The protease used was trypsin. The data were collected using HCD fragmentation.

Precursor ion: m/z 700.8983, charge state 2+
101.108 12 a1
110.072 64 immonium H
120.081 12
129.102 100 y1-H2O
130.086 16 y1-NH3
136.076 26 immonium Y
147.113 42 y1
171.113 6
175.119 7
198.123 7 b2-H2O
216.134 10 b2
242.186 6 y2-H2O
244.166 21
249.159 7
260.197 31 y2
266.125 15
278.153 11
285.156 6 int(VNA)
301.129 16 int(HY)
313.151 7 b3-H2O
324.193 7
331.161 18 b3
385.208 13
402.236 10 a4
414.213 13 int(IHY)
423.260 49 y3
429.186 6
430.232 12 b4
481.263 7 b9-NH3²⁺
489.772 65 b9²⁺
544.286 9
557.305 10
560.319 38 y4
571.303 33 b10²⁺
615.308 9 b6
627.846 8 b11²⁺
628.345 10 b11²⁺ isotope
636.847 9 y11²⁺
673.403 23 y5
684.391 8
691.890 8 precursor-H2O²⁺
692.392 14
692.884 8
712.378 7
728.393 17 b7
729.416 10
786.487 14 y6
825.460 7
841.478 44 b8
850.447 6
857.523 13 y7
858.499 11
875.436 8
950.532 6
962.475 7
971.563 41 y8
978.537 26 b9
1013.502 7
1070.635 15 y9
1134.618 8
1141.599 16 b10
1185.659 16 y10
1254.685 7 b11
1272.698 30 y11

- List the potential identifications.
  KSDVNAIIHYLK
Confidence: high

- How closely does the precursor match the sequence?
  Calculation gives m/z 700.8985, hence an error of -0.2 ppm.